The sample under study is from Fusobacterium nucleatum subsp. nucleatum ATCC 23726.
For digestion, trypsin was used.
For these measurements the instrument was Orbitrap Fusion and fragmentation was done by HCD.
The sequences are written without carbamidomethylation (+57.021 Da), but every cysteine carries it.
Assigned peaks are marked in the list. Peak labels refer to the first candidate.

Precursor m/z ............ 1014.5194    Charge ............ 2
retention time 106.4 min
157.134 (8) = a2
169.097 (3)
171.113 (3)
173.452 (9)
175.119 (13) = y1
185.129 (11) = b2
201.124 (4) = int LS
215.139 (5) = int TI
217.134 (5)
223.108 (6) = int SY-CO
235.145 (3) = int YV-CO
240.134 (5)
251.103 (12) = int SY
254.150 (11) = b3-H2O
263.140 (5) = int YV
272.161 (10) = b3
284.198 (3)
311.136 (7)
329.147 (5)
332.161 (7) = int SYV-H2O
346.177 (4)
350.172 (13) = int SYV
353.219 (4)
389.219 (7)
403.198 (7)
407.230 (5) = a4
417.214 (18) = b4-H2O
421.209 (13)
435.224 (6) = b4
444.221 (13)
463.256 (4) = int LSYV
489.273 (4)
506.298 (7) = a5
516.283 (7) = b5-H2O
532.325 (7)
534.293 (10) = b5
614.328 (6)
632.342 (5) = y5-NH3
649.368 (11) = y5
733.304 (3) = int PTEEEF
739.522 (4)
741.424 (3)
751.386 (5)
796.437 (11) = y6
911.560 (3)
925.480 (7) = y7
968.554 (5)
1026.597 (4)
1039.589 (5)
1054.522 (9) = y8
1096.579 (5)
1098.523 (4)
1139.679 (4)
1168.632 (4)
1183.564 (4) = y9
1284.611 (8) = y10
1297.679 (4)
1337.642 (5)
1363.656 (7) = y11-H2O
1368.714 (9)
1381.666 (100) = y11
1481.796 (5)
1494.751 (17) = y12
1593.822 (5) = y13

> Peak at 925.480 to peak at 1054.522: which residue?
For a gap of 129.042, the match is glutamate (E), with residue mass 129.043.

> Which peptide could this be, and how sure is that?
#1 ALSYVIPTEEEFPYTIR: confident, 99%

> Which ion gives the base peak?
That peak, m/z 1381.666, is y11: the last 11 residues (PTEEEFPYTIR), charge 1+.